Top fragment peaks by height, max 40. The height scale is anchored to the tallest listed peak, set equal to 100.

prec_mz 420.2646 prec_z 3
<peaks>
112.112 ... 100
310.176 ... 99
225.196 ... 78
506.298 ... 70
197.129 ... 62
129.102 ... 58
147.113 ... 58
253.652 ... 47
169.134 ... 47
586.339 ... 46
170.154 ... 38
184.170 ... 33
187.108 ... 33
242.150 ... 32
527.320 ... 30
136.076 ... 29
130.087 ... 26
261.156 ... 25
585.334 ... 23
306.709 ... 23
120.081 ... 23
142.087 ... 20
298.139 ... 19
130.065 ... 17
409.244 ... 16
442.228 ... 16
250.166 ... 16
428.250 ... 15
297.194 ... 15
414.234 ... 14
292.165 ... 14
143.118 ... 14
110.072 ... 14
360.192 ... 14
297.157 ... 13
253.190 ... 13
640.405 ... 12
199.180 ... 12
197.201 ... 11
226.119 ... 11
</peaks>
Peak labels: 147.113 [y1 +K], 310.176 [y2 +Y], 409.244 [y3 +V], 506.298 [y4 +P], 253.652 [y4++], 242.150 [b2 +IQ], 428.250 [b3 +K(cm)], 527.320 [b4 +V], 640.405 [b5 +L], 129.102 [y1-H2O], 130.087 [y1-NH3], 292.165 [y2-H2O], 360.192 [int PVY], 414.234 [int QK(cm)V], 136.076 [imm(Y)]
Top candidate: IQK(cm)VLLPVYK (75%)

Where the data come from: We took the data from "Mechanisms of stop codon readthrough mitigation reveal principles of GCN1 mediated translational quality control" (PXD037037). Species in the dataset: Caenorhabditis elegans and Homo sapiens. Proteolysis was carried out with trypsin. Fragmentation was carried out by HCD, with Q Exactive HF as the instrument.